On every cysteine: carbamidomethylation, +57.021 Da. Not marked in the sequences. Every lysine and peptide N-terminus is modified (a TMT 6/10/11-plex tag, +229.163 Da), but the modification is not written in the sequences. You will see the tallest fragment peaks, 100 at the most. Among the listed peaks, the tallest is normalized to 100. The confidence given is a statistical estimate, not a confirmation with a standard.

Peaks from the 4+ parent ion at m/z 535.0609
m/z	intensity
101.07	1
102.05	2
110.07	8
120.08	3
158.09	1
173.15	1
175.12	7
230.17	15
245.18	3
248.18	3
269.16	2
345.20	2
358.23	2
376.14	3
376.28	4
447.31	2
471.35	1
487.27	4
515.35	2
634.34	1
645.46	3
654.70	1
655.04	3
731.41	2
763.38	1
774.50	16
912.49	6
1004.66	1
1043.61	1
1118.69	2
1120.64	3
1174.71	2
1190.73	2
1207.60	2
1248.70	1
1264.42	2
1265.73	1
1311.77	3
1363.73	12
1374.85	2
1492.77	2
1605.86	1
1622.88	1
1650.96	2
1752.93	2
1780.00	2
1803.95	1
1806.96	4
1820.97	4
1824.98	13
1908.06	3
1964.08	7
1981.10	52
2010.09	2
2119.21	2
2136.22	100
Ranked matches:
* QEFEKQDELKR (confidence 99%)
Elemental formula: C86[13C]12H160N21[15N]3O28; Calculated mass: 2136.2148 Da; Bonds covered: 10 of 10; Precursor neutral mass: 2136.214 Da; Residues the ladder does not order: none
Ion assignments: 774.50 y4, 230.17 intact tag, 1363.73 b7, 175.12 y1, 487.27 b2, 645.46 y3, 120.08 imm. F, 655.04 b10 3+, 1120.64 b5, 1780.00 y10, 358.23 b1, 1650.96 y9, 1374.85 y7, 102.05 imm. E, 515.35 y2-NH3, 1492.77 b8, 1605.86 b9, 763.38 b4, 634.34 b3, 101.07 imm. Q, 158.09 y1-NH3, 1248.70 b6

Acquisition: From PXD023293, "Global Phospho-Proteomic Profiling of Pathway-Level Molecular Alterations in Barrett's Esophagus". Organism of origin: Homo sapiens. Experimental condition: material: esophageal biopsy; multiplexed: Barrett's esophagus, paired adjacent normal and non-Barrett's control biopsies. Cleaved with trypsin. MS instrument: Q Exactive HF-X. Multiply charged fragments may be listed at their singly charged m/z, since the data were charge-deconvoluted.